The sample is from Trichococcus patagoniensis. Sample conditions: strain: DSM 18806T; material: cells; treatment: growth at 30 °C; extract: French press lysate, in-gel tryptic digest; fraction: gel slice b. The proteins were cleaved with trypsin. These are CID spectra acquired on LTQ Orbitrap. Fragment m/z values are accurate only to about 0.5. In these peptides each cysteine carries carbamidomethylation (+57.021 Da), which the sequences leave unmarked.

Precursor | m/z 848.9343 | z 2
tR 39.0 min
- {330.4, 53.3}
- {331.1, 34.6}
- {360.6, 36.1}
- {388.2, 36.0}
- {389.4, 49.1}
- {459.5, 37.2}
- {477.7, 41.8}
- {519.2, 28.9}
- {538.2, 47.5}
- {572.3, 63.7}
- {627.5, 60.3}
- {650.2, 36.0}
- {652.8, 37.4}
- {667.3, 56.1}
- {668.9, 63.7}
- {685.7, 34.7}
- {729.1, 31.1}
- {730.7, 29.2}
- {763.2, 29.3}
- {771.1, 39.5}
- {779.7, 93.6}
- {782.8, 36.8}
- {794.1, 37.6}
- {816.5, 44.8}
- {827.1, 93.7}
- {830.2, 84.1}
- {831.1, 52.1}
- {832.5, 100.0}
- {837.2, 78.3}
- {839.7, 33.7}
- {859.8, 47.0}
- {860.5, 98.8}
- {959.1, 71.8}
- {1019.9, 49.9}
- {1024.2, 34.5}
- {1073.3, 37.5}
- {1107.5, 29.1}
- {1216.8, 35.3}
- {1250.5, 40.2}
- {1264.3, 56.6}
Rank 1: FIADYQVPIGDVMTK
Certainty: highly likely
Formula: C78H121N17O23S | Theoretical neutral mass: 1695.8542 Da | Share of listed intensity explained: 19% | Bonds covered: 5 of 14 | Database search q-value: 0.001 | Organism: Trichococcus patagoniensis | Observed mass: 1695.854 Da | Stretches of unproven order: F1-D4, Y5-Q6, G10-K15
Peaks accounted for:
- {330.4, 53.3} (unassigned)
- {331.1, 34.6} (unassigned)
- {360.6, 36.1} (unassigned)
- {388.2, 36.0} (unassigned)
- {389.4, 49.1} (unassigned)
- {459.5, 37.2} (unassigned)
- {477.7, 41.8} (unassigned)
- {519.2, 28.9} (unassigned)
- {538.2, 47.5} (unassigned)
- {572.3, 63.7} (unassigned)
- {627.5, 60.3} (unassigned)
- {650.2, 36.0} (y6)
- {652.8, 37.4} (unassigned)
- {667.3, 56.1} (unassigned)
- {668.9, 63.7} (unassigned)
- {685.7, 34.7} (unassigned)
- {729.1, 31.1} (unassigned)
- {730.7, 29.2} (unassigned)
- {763.2, 29.3} (y7)
- {771.1, 39.5} (unassigned)
- {779.7, 93.6} (unassigned)
- {782.8, 36.8} (unassigned)
- {794.1, 37.6} (unassigned)
- {816.5, 44.8} (unassigned)
- {827.1, 93.7} (unassigned)
- {830.2, 84.1} (unassigned)
- {831.1, 52.1} (unassigned)
- {832.5, 100.0} (unassigned)
- {837.2, 78.3} (b7)
- {839.7, 33.7} (parent-18^2)
- {859.8, 47.0} (unassigned)
- {860.5, 98.8} (y8)
- {959.1, 71.8} (y9)
- {1019.9, 49.9} (unassigned)
- {1024.2, 34.5} (unassigned)
- {1073.3, 37.5} (unassigned)
- {1107.5, 29.1} (unassigned)
- {1216.8, 35.3} (unassigned)
- {1250.5, 40.2} (y11)
- {1264.3, 56.6} (unassigned)